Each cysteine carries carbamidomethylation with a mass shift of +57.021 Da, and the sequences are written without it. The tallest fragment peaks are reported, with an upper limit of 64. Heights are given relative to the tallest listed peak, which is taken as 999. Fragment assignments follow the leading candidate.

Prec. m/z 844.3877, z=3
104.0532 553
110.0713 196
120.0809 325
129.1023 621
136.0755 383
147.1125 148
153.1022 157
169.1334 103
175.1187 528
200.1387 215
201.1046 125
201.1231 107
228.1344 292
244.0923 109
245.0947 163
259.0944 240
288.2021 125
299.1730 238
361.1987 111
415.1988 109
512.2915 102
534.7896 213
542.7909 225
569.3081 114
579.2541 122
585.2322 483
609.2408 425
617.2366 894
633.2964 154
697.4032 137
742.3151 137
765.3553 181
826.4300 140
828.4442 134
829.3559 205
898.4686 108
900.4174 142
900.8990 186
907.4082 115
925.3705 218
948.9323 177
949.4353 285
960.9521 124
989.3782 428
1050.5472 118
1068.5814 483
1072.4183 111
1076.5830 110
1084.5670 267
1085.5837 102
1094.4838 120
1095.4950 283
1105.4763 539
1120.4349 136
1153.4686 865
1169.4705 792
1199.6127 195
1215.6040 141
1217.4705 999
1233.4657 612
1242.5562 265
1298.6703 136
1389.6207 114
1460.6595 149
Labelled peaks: 617.2366 y9(2+) | 1169.4705 y9-CH4SO | 1233.4657 y9 | 104.0532 immonium M | 175.1187 y1 | 1068.5814 b10 | 989.3782 y7 | 136.0755 immonium Y | 259.0944 b2 | 534.7896 b10(2+) | 829.3559 y6 | 1199.6127 b11 | 765.3553 y6-CH4SO | 742.3151 y5 | 1298.6703 b12 | 579.2541 y4 | 569.3081 int PVMALG | 1072.4183 y8-CH4SO | 898.4686 b8 | 512.2915 int PVMAL
Peptide call: EEIKPVMALGMVPM[+15.9949]CSYQM[+15.9949]ER - favoured, 75% / EEIKPVMALGM[+15.9949]VPMCSYQM[+15.9949]ER - outside chance, 20%
Same sequence; the site is what is uncertain.
Protein match: Carnitine O-palmitoyltransferase 1, muscle isoform (Cpt1b, Q924X2) | Protein positions: 291-311 | Taxon: Mus musculus | Neutral mass: 2530.141 Da

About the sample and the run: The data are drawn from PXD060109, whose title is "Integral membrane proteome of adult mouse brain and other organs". The sample was prepared from Mus musculus. Sample details: genotype: wild type; material: heart; extract: integral membrane fraction (carbonate-extracted); time: adult. The protease used was trypsin.